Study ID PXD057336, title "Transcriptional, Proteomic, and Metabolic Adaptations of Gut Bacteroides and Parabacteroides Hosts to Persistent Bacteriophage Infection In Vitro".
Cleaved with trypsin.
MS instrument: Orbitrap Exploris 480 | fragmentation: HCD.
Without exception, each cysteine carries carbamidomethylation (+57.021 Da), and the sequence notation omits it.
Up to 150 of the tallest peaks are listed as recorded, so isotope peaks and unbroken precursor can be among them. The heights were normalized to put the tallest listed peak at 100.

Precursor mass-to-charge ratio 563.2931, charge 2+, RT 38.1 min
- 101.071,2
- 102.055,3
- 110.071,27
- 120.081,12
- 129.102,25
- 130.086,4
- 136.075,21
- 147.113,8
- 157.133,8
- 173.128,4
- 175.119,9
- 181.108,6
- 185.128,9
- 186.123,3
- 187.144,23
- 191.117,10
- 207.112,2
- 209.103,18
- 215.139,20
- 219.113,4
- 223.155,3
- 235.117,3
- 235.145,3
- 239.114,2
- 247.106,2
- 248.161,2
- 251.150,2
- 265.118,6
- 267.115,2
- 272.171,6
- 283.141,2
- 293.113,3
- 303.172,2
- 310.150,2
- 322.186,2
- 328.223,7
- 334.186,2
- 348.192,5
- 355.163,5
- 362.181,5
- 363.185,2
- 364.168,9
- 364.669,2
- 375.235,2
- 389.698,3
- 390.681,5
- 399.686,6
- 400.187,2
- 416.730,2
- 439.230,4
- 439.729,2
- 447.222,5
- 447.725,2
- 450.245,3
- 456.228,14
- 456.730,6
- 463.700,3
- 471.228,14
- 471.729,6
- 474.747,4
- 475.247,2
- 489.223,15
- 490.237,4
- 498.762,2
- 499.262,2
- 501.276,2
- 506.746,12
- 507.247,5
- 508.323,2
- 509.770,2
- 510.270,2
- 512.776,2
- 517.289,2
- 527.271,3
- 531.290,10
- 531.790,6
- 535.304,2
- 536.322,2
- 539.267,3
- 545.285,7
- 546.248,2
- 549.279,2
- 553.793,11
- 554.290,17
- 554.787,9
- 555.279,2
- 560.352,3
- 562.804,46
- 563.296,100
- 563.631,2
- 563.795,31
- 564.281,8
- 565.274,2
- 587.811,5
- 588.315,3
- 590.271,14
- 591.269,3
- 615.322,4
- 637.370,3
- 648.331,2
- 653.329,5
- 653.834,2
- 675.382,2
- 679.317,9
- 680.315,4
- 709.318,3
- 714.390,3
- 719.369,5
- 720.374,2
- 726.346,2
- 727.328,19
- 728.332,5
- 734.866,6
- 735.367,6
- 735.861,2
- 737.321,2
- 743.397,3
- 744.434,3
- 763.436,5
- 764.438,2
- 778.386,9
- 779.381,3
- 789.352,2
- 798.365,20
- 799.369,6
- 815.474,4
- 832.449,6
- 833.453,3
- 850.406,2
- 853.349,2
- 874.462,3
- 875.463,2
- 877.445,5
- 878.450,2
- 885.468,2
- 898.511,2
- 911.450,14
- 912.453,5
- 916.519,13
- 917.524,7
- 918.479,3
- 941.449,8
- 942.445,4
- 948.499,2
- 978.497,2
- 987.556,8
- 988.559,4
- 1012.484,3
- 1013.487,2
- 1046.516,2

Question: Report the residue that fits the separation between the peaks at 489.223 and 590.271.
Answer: Observed 101.048, residue mass 101.048, matched to threonine (T).

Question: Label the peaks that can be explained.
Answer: 563.30 p++, 563.80 p++ M+1, 110.07 imm H, 187.14 a2, 215.14 b2, 798.37 y7, 727.33 y6, 554.29 p-H2O++, 489.22 y4, 590.27 y5, 911.45 y8, 456.23 y8++, 554.79 p-H2O++ M+1, 175.12 y1, 364.17 y6++, 328.22 b3, 799.37 y7 M+1, 399.69 y7++, 456.73 y8++ M+1, 912.45 y8 M+1, 355.16 y6-H2O++, 390.68 y7-H2O++, 728.33 y6 M+1, 447.22 y8-H2O++, 591.27 y5 M+1, 637.37 b6, 709.32 y6-H2O, 322.19 int. IAH, 400.19 y7++ M+1, 536.32 b5, 364.67 y6++ M+1, 310.15 int. AHT, 447.73 y8-H2O++ M+1, 508.32 a5

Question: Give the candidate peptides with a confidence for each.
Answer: TIIAHTPCGR [confident, 99%]